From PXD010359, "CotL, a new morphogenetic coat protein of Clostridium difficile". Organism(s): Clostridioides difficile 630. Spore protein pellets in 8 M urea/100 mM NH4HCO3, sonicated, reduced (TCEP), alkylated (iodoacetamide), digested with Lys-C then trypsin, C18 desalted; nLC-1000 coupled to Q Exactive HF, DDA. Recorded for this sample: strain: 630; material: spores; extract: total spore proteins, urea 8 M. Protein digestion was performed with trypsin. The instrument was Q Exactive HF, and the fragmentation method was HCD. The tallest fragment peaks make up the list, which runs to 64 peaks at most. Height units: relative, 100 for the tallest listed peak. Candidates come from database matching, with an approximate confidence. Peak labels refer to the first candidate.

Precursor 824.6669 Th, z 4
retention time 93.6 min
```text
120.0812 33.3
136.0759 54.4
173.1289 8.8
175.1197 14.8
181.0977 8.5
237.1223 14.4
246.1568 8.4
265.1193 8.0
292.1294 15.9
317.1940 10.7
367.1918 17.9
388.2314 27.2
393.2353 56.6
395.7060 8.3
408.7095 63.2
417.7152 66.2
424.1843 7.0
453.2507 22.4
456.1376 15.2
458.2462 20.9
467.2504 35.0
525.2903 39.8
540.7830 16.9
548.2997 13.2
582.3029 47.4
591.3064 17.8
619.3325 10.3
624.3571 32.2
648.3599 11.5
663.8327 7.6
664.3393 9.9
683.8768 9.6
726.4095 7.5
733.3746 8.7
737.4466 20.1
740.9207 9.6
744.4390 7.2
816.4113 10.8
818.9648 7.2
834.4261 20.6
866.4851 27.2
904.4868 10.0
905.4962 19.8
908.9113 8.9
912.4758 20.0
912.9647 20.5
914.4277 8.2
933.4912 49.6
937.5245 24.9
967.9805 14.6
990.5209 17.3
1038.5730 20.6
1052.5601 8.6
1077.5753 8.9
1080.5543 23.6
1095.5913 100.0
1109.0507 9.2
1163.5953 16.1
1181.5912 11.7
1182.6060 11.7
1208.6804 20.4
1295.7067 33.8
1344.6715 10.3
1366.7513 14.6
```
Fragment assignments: {"immonium F": 120.08, "immonium Y": 136.08, "y1": 175.12, "int TY-28": 237.12, "y2": 246.16, "int TY": 265.12, "int YQ": 292.13, "y3": 317.19, "b6^2": 367.19, "y4": 388.23, "b3": 393.24, "b7-18^2": 408.71, "b7^2": 417.72, "b8-18^2": 458.25, "b8^2": 467.25, "y5": 525.29, "b9^2": 540.78, "y11^2": 548.30, "b10-18^2": 582.30, "b10^2": 591.31, "b5": 619.33, "y6": 624.36, "y13^2": 648.36, "b11-18^2": 663.83, "b11-18^2 M+1": 664.34, "y14^2": 683.88, "b6": 733.37, "y7": 737.45, "b7-18": 816.41, "b7": 834.43, "y8": 866.49, "a8": 905.50, "b16^2": 908.91, "y19^2": 912.48, "b8": 933.49, "y9": 937.52, "y20-17^2": 967.98, "y10": 1038.57, "a9": 1052.56, "y11-18": 1077.58, "b9": 1080.55, "y11": 1095.59, "b10-18": 1163.60, "y12": 1208.68, "y13": 1295.71, "b11": 1344.67, "y14": 1366.75}
Peptide call: RVHPENTVFTYQGDGDLASIGTAEIVHAAAR
Match confidence: 99%
Calculated mass: 3294.6382 Da
Precursor mass error: +0.1 ppm
Share of listed intensity explained: 86%
Bonds covered: 24 of 30
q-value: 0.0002
Protein match: Ferredoxin/flavodoxin oxidoreductase,beta subunit (CD630_01170, Q18CK7)
Location: 81-111
Protein's organism: Clostridioides difficile
Precursor neutral mass: 3294.638 Da